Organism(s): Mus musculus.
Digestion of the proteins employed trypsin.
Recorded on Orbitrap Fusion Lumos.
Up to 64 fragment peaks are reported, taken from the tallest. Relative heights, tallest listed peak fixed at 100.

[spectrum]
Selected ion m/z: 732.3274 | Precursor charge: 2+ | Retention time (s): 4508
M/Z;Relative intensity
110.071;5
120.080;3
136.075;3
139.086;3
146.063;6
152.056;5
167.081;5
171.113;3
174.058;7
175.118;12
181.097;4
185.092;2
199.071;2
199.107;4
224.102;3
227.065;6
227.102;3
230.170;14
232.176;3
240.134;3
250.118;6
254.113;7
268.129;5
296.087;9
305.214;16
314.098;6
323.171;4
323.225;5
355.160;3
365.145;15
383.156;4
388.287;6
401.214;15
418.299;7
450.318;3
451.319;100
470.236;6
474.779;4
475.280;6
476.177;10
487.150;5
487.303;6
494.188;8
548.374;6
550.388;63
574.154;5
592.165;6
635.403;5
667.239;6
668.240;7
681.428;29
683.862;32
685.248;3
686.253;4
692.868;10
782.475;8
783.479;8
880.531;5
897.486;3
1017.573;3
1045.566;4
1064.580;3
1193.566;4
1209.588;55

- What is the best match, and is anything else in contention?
  * (ac)-MEDS(ph)PTMVK(tmtpro) - 99%

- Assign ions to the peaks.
  146.063 (a1+) | 174.058 (b1+) | 305.214 (intact tag) | 451.319 (y1+) | 474.779 (y6-H3PO4++) | 487.150 (b4-H3PO4+) | 550.388 (y2+) | 681.428 (y3+) | 685.248 (b6-H3PO4+) | 782.475 (y4+)

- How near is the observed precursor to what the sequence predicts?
  Error -0.5 ppm vs. calculated m/z 732.3278.

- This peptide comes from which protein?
  Urea transporter 1 (Slc14a1, Q8VHL0), residues 1 to 9.

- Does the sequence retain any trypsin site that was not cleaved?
  None.